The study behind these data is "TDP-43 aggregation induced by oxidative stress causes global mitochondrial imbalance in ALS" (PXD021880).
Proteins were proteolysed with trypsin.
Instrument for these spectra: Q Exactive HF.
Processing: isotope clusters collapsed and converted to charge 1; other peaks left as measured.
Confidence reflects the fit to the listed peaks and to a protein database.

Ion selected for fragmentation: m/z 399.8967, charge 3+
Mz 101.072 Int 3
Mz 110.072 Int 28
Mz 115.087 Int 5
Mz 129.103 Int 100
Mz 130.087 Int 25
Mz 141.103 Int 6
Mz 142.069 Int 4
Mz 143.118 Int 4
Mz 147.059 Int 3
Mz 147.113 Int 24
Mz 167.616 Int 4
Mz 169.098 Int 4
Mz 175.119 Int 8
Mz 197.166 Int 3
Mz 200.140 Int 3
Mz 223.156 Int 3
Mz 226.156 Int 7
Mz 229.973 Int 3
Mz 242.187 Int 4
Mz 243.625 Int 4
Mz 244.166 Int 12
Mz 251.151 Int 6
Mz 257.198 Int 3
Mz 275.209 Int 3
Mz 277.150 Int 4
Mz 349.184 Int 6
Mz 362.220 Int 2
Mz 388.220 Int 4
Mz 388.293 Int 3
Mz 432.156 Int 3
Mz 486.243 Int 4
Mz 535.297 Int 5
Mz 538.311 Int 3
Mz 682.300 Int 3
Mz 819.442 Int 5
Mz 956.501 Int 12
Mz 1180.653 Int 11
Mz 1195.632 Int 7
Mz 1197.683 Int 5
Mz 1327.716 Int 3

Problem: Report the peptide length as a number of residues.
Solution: It contains 9 residues.

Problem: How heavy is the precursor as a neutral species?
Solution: 1196.668 Da, from (m/z − 1.00728) × 3.

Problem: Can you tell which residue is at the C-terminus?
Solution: Lysine, i.e. K.

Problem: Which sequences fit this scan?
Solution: KLHC(pam)QELKK
Assignment confidence: 90%
Also possible: none

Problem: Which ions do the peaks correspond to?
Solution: Q immonium (101.072), H immonium (110.072), y1-H2O (129.103), y1-NH3 (130.087), y1 (147.113), b2 (242.187), y2-H2O (257.198), y2 (275.209), b4++ (277.150), b3-NH3 (362.220), y3 (388.293), C(pam)QE internal (432.156), y8++ (535.297), y6 (819.442), y7 (956.501), precursor (1197.683)

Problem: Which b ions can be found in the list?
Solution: b2 and b4.